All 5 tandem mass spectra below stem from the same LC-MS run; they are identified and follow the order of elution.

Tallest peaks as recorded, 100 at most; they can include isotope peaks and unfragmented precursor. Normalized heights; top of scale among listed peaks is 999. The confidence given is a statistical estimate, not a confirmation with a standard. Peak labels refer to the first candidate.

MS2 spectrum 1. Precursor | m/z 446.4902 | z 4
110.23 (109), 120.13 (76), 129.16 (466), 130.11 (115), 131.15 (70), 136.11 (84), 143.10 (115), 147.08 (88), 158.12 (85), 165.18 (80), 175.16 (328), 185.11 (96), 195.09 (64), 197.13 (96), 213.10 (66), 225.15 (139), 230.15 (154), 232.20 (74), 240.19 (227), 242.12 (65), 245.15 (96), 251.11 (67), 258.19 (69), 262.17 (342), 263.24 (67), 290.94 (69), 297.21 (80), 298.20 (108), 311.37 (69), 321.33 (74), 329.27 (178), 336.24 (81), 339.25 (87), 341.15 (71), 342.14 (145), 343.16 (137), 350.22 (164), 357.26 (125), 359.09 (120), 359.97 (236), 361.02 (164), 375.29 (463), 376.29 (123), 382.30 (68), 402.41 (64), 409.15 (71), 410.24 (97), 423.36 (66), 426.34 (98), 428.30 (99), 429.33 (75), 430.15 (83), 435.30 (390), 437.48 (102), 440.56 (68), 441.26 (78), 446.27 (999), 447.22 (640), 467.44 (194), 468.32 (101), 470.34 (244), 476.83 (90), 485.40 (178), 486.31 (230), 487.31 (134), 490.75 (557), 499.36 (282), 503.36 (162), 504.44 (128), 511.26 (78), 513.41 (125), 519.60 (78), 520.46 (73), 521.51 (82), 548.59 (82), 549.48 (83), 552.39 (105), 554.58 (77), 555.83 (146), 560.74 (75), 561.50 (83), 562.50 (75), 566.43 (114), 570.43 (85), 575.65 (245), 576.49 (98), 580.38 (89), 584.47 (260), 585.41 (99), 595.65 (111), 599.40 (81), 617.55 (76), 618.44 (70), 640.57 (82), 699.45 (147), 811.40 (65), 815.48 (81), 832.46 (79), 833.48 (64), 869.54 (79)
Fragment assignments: 175.16 y1 +R, 262.17 y2 +S, 375.29 y3 +I, 503.36 y4 +Q, 832.46 y7 +SEL, 258.19 b2 +EK, 357.26 b3 +V, 428.30 b4 +A, 584.47 b11++, 158.12 y1-NH3, 245.15 y2-NH3, 486.31 y4-NH3, 599.40 y5-NH3, 815.48 y7-NH3, 240.19 b2-H2O, 339.25 b3-H2O, 410.24 b4-H2O, 580.38 b6-H2O, 230.15 a2, 329.27 a3, 485.40 y8++ or b5, 376.29 y3 13C
Hits:
- EKVAGIESHSELQISR [99%]
Monoisotopic mass: 1781.9272 Da; Protein match: Nuclear mitotic apparatus protein 1 (NUMA1, Q14980); Location: 854-869; Order taken from the database: E1-K2, G5-H9, S10-E11

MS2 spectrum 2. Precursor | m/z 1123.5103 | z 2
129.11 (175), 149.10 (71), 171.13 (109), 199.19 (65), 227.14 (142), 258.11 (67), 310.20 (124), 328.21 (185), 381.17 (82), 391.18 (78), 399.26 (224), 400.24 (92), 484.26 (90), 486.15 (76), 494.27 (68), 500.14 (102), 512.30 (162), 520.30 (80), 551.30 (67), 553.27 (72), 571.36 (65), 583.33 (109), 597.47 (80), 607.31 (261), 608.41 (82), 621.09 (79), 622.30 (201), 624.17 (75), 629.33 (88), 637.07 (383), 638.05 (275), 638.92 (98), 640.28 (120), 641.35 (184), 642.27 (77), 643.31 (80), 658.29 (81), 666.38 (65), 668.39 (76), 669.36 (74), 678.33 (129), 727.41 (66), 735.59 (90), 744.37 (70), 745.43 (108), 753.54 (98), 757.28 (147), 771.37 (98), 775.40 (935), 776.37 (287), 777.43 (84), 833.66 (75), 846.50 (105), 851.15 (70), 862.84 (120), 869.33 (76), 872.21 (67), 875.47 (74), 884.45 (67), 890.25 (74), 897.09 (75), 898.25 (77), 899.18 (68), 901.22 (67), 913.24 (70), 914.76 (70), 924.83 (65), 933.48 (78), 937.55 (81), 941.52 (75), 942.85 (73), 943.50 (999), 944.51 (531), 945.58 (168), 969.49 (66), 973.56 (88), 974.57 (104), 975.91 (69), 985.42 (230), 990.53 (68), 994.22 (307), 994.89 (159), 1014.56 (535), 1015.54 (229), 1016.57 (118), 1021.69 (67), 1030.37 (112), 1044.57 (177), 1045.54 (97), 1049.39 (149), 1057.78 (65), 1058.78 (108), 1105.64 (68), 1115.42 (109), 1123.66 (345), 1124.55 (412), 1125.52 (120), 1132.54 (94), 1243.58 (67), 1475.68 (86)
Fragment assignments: 391.18 y3 +DEK, 520.30 y4 +E, 607.31 y5 +S, 678.33 y6 +A, 775.40 y7 +P, 846.50 y8 +A, 943.50 y9 +P, 1014.56 y10 +A, 1243.58 y12 +TQ, 622.30 y12++, 1475.68 y14 +EC, 994.22 y19++, 486.15 b5, 658.29 b7 +TA, 771.37 b8 +I, 129.11 y1-H2O, 258.11 y2-H2O, 171.13 b2-H2O, 640.28 b7-H2O, 753.54 b8-H2O, 985.42 b10-H2O, 608.41 y5 13C, 776.37 y7 13C, 944.51 y9 13C, 1015.54 y10 13C
Hits:
- STAPETAIECTQAPAPASEDEK [90%]
Protein match: Chromodomain-helicase-DNA-binding protein 4 (CHD4, Q14839); Location: 1585-1606

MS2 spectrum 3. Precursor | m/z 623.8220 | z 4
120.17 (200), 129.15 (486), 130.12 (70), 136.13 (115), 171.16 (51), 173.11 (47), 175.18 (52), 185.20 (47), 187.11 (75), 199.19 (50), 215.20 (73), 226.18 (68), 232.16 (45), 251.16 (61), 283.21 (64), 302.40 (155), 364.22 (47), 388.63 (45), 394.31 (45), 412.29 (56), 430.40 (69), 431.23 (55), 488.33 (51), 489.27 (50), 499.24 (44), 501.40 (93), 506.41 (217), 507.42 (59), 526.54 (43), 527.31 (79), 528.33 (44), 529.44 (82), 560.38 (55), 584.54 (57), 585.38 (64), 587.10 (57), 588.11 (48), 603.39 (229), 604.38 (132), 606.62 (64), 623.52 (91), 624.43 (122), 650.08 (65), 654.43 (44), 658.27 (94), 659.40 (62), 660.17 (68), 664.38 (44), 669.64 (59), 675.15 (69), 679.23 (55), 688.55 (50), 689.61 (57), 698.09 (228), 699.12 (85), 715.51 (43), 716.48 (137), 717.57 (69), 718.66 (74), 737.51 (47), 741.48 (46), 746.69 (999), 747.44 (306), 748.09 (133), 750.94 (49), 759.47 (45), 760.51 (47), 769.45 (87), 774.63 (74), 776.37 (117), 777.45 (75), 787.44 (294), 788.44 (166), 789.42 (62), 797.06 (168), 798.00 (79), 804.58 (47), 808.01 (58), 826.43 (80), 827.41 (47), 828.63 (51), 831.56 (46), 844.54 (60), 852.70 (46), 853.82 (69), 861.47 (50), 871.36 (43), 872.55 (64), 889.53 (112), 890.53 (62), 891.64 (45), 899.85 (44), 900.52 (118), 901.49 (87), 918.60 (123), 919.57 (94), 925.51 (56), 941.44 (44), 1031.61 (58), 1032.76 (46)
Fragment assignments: 175.18 y1 +R, 506.41 y4 +PFS, 603.39 y5 +P, 302.40 y5++, 716.48 y6 +L, 918.60 y8 +SD, 1031.61 y9 +L, 698.09 y12++ +PEH, 746.69 y13++ +P, 797.06 y14++ +T, 529.44 b5, 658.27 b6 +E, 787.44 b7 +E, 900.52 b8 +L, 412.29 b4-H2O, 769.45 b7-H2O, 501.40 b9++ or a5, 120.17 imm. F, 507.42 y4 13C, 717.57 y6 13C, 788.44 b7 13C, 1032.76 y9 13C
Hits:
- KVSDVEELTPPEHLSDLPPFSR [99%]
Monoisotopic mass: 2491.2595 Da; Protein match: Condensin-2 complex subunit G2 (NCAPG2, Q86XI2); Location: 1025-1046; Order taken from the database: K1-V5, P11-H13, S15-D16, P19-S21

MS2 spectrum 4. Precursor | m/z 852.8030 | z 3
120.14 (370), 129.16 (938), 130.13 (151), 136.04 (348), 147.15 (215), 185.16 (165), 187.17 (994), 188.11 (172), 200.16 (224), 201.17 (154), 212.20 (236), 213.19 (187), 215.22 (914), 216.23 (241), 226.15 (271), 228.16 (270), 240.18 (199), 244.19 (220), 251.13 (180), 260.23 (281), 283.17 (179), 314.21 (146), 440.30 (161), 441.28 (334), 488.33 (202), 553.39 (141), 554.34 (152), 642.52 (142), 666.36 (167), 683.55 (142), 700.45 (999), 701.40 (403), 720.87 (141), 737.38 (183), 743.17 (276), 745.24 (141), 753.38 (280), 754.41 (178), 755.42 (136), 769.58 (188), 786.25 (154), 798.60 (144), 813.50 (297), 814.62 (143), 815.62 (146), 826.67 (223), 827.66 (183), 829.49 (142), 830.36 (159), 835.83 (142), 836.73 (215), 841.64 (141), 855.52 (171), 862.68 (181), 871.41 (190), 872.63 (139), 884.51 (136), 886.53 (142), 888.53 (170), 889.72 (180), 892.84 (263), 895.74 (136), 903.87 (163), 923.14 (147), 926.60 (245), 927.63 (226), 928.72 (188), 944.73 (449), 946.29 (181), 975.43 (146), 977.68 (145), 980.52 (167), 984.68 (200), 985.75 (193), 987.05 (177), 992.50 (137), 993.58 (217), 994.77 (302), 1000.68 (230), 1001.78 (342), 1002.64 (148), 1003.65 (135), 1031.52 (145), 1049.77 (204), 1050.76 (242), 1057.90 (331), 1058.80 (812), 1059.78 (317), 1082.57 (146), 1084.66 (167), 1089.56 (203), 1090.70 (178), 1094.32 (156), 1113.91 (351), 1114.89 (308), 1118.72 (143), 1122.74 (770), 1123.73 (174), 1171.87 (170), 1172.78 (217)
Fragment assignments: 147.15 y1 +K, 260.23 y2 +L, 488.33 y4 +ID, 700.45 y6 +PD, 813.50 y7 +I, 926.60 y8 +L, 1089.56 y9 +Y, 892.84 y15++, 1057.90 y18++ +NNC, 1171.87 y20++ +VQ, 215.22 b2 +TL, 314.21 b3 +V, 886.53 b8, 977.68 b17++, 129.16 y1-H2O, 187.17 a2, 136.04 imm. Y, 701.40 y6 13C, 814.62 y7 13C, 1090.70 y9 13C
Hits:
- TLVQNNCLTRPNIYLIPDIDLK [90%]
Protein match: SWI/SNF complex subunit SMARCC1 (SMARCC1, Q92922); Location: 158-179

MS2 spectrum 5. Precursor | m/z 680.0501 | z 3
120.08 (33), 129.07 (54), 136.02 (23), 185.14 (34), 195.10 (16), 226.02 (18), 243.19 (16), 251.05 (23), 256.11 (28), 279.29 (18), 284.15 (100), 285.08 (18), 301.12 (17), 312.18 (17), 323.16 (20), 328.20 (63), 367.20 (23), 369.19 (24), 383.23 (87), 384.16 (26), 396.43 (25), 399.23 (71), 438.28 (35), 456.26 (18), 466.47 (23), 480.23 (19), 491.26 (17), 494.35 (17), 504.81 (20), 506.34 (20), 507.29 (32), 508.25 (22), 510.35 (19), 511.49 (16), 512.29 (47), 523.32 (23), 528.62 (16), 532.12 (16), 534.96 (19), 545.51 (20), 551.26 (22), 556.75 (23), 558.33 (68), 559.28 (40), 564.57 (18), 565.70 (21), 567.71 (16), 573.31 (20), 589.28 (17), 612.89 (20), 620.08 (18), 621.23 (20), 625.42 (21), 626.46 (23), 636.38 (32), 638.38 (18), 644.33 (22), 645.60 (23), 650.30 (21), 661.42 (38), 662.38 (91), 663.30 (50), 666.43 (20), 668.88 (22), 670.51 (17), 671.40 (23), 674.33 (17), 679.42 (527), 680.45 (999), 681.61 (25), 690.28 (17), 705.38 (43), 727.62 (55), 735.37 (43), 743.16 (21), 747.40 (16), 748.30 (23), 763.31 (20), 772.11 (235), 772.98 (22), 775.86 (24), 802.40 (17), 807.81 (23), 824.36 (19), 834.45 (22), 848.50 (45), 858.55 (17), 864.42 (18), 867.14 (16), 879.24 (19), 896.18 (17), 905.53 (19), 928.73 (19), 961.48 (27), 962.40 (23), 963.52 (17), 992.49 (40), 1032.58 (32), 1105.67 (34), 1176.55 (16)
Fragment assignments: 558.33 y5, 705.38 y6 +F, 905.53 y8 +SL, 992.49 y9 +S, 1105.67 y10 +L, 1176.55 y11 +A, 772.11 y15++, 185.14 b2 +(ac)-AA, 284.15 b3 +V, 383.23 b4 +V, 690.28 b7 +LPP, 256.11 a3, 120.08 imm. F, 384.16 b4 13C
Hits:
- (ac)-AAVVLPPTAALSSLFPASQR [99%]
Monoisotopic mass: 2037.1259 Da; Protein match: Isoform 2 of Zinc finger protein 557 (ZNF557, Q8N988-2); Location: 2-21; Order taken from the database: A1-A2, T8-A9, S13-L14, P16-R20

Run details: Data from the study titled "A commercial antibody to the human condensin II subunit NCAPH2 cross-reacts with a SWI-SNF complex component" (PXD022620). The biological material was derived from Homo sapiens. The sample: extract: on-bead tryptic digest of immunoprecipitate; method: Orbitrap Fusion. Digestion of the proteins employed trypsin. Acquired with HCD fragmentation. Fragments were measured at unit resolution, so match them within 0.5 m/z.